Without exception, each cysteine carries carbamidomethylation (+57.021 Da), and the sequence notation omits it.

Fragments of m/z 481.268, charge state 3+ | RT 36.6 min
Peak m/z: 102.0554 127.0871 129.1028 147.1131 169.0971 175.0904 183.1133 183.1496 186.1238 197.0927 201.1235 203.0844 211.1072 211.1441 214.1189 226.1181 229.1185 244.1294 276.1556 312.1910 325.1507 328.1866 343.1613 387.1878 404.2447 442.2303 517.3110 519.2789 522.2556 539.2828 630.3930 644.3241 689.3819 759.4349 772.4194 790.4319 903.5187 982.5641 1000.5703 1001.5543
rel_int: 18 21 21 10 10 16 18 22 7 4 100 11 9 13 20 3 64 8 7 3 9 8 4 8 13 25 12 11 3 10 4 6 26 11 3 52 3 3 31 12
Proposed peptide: VEVNPLTGIDKEK
Conf.: 99%
Formula: C63H108N16O22
Matched intensity: 78%
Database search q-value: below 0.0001
Order taken from the database: V1-E2, G8-I9, D10-K11
Ions assigned: 102.0554 [imm(E)], 129.1028 [y1-H2O], 147.1131 [y1], 183.1496 [internal PL-CO], 186.1238 [internal VN-CO], 201.1235 [a2], 211.1072 [b2-H2O], 211.1441 [internal PL], 214.1189 [internal VN], 229.1185 [b2], 244.1294 [internal DK], 276.1556 [y2], 312.1910 [internal PLT], 325.1507 [internal EVN-H2O], 328.1866 [b3], 343.1613 [internal EVN], 387.1878 [internal TGID], 442.2303 [b4], 519.2789 [y4], 522.2556 [b5-NH3], 539.2828 [b5], 689.3819 [y6], 772.4194 [y7-H2O], 790.4319 [y7], 903.5187 [y8], 982.5641 [y9-H2O], 1000.5703 [y9]

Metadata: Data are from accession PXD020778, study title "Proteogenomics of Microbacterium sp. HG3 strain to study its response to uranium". The sample material stems from Microbacterium sp. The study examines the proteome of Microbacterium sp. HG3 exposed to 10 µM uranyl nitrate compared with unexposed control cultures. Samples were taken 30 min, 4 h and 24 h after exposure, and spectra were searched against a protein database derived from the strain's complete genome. Sample conditions: strain: HG3. Digestion: trypsin. Run on Q Exactive HF.